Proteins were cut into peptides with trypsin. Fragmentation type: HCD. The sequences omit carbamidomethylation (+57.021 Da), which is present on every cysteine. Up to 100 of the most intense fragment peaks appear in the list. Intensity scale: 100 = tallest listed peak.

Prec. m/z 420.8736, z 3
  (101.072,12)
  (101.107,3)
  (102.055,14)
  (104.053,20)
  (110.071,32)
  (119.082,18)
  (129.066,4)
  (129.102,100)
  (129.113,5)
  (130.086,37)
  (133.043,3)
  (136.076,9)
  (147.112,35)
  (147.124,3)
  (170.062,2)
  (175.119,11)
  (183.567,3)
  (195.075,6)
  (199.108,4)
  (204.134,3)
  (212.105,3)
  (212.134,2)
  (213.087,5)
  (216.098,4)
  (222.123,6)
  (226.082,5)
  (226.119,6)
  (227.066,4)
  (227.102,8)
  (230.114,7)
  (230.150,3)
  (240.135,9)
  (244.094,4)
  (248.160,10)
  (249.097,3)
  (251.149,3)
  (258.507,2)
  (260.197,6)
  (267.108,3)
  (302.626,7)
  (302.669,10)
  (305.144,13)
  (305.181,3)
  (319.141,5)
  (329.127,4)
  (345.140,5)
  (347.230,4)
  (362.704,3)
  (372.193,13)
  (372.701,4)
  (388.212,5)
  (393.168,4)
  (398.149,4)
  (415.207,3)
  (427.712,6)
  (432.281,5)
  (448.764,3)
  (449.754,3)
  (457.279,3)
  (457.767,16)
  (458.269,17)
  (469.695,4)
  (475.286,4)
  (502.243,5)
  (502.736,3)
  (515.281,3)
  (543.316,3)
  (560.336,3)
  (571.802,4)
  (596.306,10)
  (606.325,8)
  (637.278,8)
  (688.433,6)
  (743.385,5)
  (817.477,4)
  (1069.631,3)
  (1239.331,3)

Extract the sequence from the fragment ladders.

Given a precursor m/z of 420.8736 and a charge of 3+, the neutral mass equals 1259.599 Da.

y series (read from the C-terminus; start 19.018, water plus a proton):
y1 147.112: +128.094 = K
y2 260.197: +113.085 = L/I
y3 347.230: +87.033 = S
y4 475.286: +128.056 = Q
y5 606.325: +131.039 = M
y6 743.385: +137.060 = H
MH+ exceeds the last y ion by 517.22, corresponding to a gap, not read here

Result: (517.22 Da)HMQSLK, incomplete where a mass is shown. L = Leu or Ile.

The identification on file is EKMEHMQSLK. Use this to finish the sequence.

517.22: EKME, 517.221 by calculation
Whole peptide: calculated 1259.600 Da, measured 1259.599.

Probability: 0.99
Assignments:
147.112: y1
260.197: y2
347.230: y3
475.286: y4
606.325: y5
743.385: y6
372.193: y6^2
502.243: y8^2
129.102: y1-H2O
130.086: y1-NH3
457.279: y4-H2O
427.712: y7-H2O^2
240.135: b2-H2O
637.278: b5-H2O
319.141: b5-H2O^2
102.055: a1
230.150: a2
398.149: int(MEH)
101.072: immonium Q
101.107: immonium K
104.053: immonium M
110.071: immonium H
Likely also present: TQDPEKQALTK, charge 3, m/z 420.23; its peaks: b2 230.114, y2 248.160, b3 345.140, y4 432.281, y5 560.336, y6 688.433, y7 817.477